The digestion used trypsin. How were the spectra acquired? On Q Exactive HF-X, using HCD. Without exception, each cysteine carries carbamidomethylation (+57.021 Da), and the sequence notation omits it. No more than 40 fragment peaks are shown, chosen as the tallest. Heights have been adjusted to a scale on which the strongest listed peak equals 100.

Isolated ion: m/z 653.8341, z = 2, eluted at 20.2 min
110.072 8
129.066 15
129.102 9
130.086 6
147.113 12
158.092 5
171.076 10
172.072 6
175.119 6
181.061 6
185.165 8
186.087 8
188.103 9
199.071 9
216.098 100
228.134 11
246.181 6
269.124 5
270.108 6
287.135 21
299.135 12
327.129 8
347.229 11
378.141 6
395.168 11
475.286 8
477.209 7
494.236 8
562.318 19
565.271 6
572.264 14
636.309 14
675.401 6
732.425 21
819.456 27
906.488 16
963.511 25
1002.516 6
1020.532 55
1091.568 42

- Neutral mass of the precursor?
  First m/z − 1.00728, then × 2: 1305.654 Da.

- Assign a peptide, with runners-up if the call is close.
  1. TNAGGSSGLSQTVK | 99%

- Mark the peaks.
  216.098  b2
1020.532  y11
1091.568  y12
819.456  y8
963.511  y10
287.135  b3
732.425  y7
562.318  y5
906.488  y9
129.066  int. AG
147.113  y1
347.229  y3
199.071  b2-17
129.102  y1-18
188.103  a2
475.286  y4
186.087  int. NA
327.129  b4-17
675.401  y6
130.086  y1-17
270.108  b3-17
246.181  y2
1002.516  y11-18
158.092  int. NA-28
269.124  b3-18